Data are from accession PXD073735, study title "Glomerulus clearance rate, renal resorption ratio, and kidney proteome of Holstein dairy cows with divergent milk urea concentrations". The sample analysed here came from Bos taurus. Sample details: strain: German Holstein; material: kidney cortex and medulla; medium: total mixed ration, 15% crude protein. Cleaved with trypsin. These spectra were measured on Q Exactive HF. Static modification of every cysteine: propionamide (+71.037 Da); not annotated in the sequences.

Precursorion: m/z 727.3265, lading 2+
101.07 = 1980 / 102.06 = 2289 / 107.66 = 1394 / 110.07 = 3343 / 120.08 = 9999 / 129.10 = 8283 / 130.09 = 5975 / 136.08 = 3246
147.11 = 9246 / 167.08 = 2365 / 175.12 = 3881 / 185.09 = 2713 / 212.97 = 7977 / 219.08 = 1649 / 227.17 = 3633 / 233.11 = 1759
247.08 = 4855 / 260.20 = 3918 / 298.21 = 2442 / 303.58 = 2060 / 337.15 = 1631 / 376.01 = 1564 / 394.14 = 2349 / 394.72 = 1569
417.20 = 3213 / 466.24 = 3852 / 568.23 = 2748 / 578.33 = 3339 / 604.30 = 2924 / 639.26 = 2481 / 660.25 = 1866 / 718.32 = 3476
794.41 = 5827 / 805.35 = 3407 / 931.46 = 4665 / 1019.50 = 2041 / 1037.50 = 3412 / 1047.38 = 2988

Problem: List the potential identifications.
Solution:
1) MDFEHTDNGFLK, 99%

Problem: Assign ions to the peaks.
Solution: immonium F at 120.08, y1 at 147.11, y1-H2O at 129.10, y1-NH3 at 130.09, y7 at 794.41, b2 at 247.08, y8 at 931.46, y2 at 260.20, y8²⁺ at 466.24, precursor-H2O²⁺ at 718.32, immonium H at 110.07, y5 at 578.33, b9 at 1047.38, y10²⁺ at 604.30, b3 at 394.14, immonium E at 102.06, b5 at 660.25, a2 at 219.08

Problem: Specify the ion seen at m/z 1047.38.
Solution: m/z 1047.38: b9, the first 9 residues (MDFEHTDNG), charge 1+.

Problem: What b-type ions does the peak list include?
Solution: b2, b3, b5 and b9.

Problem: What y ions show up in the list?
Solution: y1, y2, y5, y7, y8 and y10.